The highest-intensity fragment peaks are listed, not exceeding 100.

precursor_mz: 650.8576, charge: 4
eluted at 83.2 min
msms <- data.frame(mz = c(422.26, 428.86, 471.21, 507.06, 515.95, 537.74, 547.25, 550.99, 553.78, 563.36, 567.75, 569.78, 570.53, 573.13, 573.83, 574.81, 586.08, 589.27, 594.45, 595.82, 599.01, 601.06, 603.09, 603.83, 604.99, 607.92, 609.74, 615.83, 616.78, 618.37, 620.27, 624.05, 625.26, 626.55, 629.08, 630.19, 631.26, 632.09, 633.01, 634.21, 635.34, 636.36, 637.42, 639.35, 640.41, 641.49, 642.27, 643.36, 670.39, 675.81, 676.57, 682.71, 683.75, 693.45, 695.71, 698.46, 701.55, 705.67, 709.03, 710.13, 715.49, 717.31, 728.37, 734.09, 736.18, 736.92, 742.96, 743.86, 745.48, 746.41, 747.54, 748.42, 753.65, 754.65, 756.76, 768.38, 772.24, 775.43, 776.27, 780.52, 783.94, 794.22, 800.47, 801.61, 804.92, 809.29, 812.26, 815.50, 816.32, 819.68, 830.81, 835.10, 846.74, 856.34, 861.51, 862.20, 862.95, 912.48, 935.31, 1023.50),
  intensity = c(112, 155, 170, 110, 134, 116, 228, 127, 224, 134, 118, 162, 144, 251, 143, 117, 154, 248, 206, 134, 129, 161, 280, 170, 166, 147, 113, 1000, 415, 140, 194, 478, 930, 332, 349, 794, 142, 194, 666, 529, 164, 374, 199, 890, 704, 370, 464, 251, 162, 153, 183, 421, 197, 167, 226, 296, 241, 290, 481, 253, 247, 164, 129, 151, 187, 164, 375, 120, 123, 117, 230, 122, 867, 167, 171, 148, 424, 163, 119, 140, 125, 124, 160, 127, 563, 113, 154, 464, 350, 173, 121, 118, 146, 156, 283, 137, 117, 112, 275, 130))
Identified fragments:
ion	m/z
y11++	642.27
y18+++	682.71
b5	693.45
y12++	698.46
y20+++	753.65
b13++	772.24
b6	780.52
y14++	804.92
y21+++	815.50
y15++ or b7-H2O	861.51
Assignment: (+57.02)-VWNVHSVLNVLHSLVDKSNINR
Estimated confidence: unlikely, 35%
Also possible: VWNVH(+57.02)SVLNVLHSLVDKSNINR (unlikely, 25%)

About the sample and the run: Digestion was done with trypsin. Ion dissociation was performed by CID. Fragment m/z values are accurate only to about 0.5.